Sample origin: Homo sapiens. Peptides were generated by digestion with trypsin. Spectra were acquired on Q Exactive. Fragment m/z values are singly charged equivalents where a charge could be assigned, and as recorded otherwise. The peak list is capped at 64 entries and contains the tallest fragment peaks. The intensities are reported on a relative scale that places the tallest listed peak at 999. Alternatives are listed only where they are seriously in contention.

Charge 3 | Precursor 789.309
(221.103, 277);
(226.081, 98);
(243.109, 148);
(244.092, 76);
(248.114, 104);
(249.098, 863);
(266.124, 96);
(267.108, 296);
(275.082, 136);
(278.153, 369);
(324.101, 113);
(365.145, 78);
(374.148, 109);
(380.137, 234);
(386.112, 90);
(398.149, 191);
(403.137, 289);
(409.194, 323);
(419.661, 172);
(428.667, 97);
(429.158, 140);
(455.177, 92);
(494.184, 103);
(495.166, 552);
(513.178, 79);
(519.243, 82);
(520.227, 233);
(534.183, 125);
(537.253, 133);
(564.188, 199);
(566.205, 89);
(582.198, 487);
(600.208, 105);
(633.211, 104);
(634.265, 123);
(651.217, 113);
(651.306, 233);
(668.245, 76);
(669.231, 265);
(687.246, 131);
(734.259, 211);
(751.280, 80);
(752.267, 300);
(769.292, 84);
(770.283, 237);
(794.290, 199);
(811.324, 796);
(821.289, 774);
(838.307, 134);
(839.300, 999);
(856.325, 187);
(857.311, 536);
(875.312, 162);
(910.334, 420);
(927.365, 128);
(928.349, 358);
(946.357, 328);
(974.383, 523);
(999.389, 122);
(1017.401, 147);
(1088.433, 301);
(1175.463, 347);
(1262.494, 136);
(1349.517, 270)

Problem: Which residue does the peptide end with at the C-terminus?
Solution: It is lysine (K).

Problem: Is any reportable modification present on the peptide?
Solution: Yes. What should be reported: deamidation on Q1 and carbamidomethylation on C16.

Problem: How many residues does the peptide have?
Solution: The peptide has 21 residues.

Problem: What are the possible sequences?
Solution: Q[Deamidated]HMDSSTSAASSSNYC[Carbamidomethyl]NQMMK (99%)

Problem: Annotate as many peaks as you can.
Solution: 249.10 b2-H2O+; 811.32 y6+; 495.17 b4-H2O+; 857.31 b8-H2O+; 974.38 y7+; 582.20 b5-H2O+; 278.15 y2+; 928.35 b9-H2O+; 1175.46 y9+; 946.36 b9+; 409.19 y3+; 1088.43 y8+; 267.11 b2+; 403.14 internal C[Carbamidomethyl]NQ; 1349.52 y11+; 669.23 b6-H2O+; 770.28 b7-H2O+; 380.14 b3-H2O+; 520.23 y4-NH3+; 794.29 y6-NH3+; 398.15 b3+; 875.31 b8+; 243.11 internal NQ; 1017.40 b10+; 429.16 b8-H2O++; 1262.49 y10+; 275.08 internal C[Carbamidomethyl]N; 537.25 y4+; 687.25 b6+; 927.37 y17++; 534.18 internal C[Carbamidomethyl]NQM; 634.27 y5-NH3+; 999.39 b10-H2O+; 324.10 internal YC[Carbamidomethyl]; 374.15 internal NQM; 600.21 b5+; 566.21 internal YC[Carbamidomethyl]NQ; 769.29 b15-H2O++; 519.24 y4-H2O+; 513.18 b4+; 365.15 internal SNY

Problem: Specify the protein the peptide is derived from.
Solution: Ribonuclease pancreatic (RNASE1, P61823, Bos taurus), residues 37 to 57.

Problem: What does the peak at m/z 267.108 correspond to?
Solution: The m/z 267.108 peak is b2+, meaning the first 2 residues (QH), charge 1+.

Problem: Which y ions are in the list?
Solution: y2, y3, y4, y6, y7, y8, y9, y10, y11 and y17.